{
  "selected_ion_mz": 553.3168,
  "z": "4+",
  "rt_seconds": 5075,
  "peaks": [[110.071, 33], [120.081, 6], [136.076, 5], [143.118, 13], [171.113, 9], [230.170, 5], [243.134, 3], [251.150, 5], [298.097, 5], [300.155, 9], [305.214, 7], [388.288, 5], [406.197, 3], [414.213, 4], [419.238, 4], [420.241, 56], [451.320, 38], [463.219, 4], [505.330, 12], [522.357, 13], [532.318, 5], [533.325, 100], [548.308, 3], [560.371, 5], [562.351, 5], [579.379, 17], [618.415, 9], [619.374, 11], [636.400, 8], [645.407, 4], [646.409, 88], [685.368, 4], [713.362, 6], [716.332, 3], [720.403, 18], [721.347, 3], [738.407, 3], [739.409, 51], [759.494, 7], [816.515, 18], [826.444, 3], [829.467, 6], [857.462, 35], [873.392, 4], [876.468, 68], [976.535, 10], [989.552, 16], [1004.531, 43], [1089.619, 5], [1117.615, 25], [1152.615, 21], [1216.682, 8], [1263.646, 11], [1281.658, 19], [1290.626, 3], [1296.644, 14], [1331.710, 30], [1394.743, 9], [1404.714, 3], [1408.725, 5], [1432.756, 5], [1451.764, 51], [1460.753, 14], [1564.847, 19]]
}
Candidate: [+304.2071]-DIILGLEYLHC[+57.0215]QK[+304.2071] (very high)
PTMs: a TMTpro tag on the N-terminus, carbamidomethylation on C11 and a TMTpro tag on K13 | Chemical formula: C88[13C]14H166N20[15N]4O27S | Calculated monoisotopic mass: 2209.2426 Da | Precursor error: -2.0 ppm | Intensity explained: 69% | Backbone bonds with an ion: 12 of 12 | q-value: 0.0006 | Precursor neutral mass: 2209.238 Da | Stretches of unproven order: none
Peak labels: H immonium = 110.071, Y immonium = 136.076, int. LG-CO = 143.118, int. LG = 171.113, int. LE = 243.134, int. LH = 251.150, int. HC[+57.0215] = 298.097, int. GLE = 300.155, tag ion = 305.214, int. LEY = 406.197, int. YLH = 414.213, b1 = 420.241, y1 = 451.320, int. GLEY = 463.219, a2 = 505.330, b2 = 533.325, y2-NH3 = 562.351, y2 = 579.379, a3 = 618.415, b3 = 646.409, y3 = 739.409, b4 = 759.494, b5 = 816.515, y4 = 876.468, y5 = 989.552, y6 = 1152.615, y7-H2O = 1263.646, y7 = 1281.658, y8 = 1394.743, y9 = 1451.764, y10 = 1564.847

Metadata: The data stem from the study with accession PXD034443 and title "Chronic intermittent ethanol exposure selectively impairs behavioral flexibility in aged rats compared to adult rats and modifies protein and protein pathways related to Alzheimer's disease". Organism: Rattus norvegicus. Enzyme: trypsin. Acquisition was done on Q Exactive HF.